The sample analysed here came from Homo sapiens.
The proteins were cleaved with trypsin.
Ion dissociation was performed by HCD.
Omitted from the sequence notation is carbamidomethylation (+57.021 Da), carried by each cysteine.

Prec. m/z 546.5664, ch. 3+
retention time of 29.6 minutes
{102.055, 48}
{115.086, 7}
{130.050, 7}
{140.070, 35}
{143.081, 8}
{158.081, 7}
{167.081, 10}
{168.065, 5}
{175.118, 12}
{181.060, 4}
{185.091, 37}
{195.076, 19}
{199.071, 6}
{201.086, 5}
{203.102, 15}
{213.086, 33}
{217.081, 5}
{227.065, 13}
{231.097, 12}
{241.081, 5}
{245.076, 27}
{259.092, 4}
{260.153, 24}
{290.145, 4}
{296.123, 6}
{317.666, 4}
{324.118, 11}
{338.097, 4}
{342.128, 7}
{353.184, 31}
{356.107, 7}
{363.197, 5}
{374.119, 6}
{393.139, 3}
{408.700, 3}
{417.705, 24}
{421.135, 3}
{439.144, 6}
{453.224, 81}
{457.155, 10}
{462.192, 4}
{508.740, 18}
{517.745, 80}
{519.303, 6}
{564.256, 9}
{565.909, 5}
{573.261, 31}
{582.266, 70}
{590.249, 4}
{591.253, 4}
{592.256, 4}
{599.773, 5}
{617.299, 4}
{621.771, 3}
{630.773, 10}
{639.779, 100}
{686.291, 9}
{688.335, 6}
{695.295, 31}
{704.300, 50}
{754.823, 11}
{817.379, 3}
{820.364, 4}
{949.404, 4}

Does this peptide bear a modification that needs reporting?
No, none.

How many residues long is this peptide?
14 residues.

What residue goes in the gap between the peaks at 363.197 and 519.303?
Gap of 156.106 observed, consistent with residue mass 156.101 for arginine (R).

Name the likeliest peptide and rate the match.
ETEDEEAEADRTSR - 99%

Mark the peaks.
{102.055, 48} a1
{115.086, 7} unknown
{130.050, 7} unknown
{140.070, 35} unknown
{143.081, 8} unknown
{158.081, 7} unknown
{167.081, 10} unknown
{168.065, 5} unknown
{175.118, 12} y1
{181.060, 4} unknown
{185.091, 37} unknown
{195.076, 19} unknown
{199.071, 6} unknown
{201.086, 5} internal EA
{203.102, 15} a2
{213.086, 33} b2-H2O
{217.081, 5} internal ED-CO
{227.065, 13} internal ED-H2O
{231.097, 12} b2
{241.081, 5} internal EE-H2O
{245.076, 27} internal ED
{259.092, 4} internal EE
{260.153, 24} y4^2+
{290.145, 4} unknown
{296.123, 6} unknown
{317.666, 4} y5^2+
{324.118, 11} unknown
{338.097, 4} unknown
{342.128, 7} b3-H2O
{353.184, 31} y6^2+
{356.107, 7} internal EDE-H2O
{363.197, 5} y3
{374.119, 6} internal EDE
{393.139, 3} unknown
{408.700, 3} y7-H2O^2+
{417.705, 24} y7^2+
{421.135, 3} unknown
{439.144, 6} unknown
{453.224, 81} y8^2+
{457.155, 10} b4-H2O
{462.192, 4} unknown
{508.740, 18} y9-H2O^2+
{517.745, 80} y9^2+
{519.303, 6} y4
{564.256, 9} unknown
{565.909, 5} unknown
{573.261, 31} y10-H2O^2+
{582.266, 70} y10^2+
{590.249, 4} unknown
{591.253, 4} unknown
{592.256, 4} unknown
{599.773, 5} unknown
{617.299, 4} y5-NH3
{621.771, 3} unknown
{630.773, 10} y11-H2O^2+
{639.779, 100} y11^2+
{686.291, 9} unknown
{688.335, 6} y6-NH3
{695.295, 31} y12-H2O^2+
{704.300, 50} y12^2+
{754.823, 11} y13^2+
{817.379, 3} y7-NH3
{820.364, 4} unknown
{949.404, 4} unknown

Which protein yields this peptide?
Apolipoprotein B receptor (APOBR, Q0VD83), residues 724 to 737.

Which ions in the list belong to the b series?
b2.

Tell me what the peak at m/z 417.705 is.
That peak, m/z 417.705, is y7^2+: the last 7 residues (EADRTSR), charge 2+.

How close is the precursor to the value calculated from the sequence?
Theory gives m/z 546.5677; the error is then -2.4 ppm.